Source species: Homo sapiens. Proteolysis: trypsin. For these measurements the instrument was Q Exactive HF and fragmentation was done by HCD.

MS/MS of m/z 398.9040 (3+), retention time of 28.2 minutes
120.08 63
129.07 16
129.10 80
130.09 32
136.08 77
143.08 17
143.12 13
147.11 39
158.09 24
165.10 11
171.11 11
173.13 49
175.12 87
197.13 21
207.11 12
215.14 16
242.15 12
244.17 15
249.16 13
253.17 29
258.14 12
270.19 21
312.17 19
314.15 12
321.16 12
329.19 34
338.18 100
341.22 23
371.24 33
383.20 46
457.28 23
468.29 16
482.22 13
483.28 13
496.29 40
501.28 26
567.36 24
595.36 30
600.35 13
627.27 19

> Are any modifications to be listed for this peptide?
No modifications to list.

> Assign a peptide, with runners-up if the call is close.
RPEIVVATPGR (prob. 99%)

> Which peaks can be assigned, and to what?
175.12 y1, 383.20 b3, 496.29 b4, 329.19 y3, 595.36 b5, 501.28 y5, 158.09 y1-NH3, 567.36 a5, 312.17 y3-NH3, 468.29 a4, 600.35 y6, 207.11 y4-NH3^2, 165.10 y3^2

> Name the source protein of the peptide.
ATP-dependent RNA helicase DDX24 (DDX24, Q9GZR7), residues 437 to 447.